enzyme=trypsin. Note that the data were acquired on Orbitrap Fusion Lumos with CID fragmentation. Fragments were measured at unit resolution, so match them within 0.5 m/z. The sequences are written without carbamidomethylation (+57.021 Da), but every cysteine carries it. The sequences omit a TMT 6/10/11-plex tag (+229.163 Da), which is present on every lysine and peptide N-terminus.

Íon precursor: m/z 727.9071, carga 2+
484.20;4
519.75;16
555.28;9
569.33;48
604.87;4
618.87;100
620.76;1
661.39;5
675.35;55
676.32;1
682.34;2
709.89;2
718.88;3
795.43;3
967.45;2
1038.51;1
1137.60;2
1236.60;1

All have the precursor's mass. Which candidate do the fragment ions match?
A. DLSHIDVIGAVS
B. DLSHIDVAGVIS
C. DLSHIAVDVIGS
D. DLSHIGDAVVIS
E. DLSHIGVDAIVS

Option D, DLSHIGDAVVIS.

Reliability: 99%
Ions assigned: 484.20 [b7^2], 519.75 [b8^2], 569.33 [b9^2], 618.87 [b10^2], 675.35 [b11^2], 682.34 [b4], 718.88 [prec-18^2], 795.43 [b5], 967.45 [b7], 1038.51 [b8], 1137.60 [b9], 1236.60 [b10]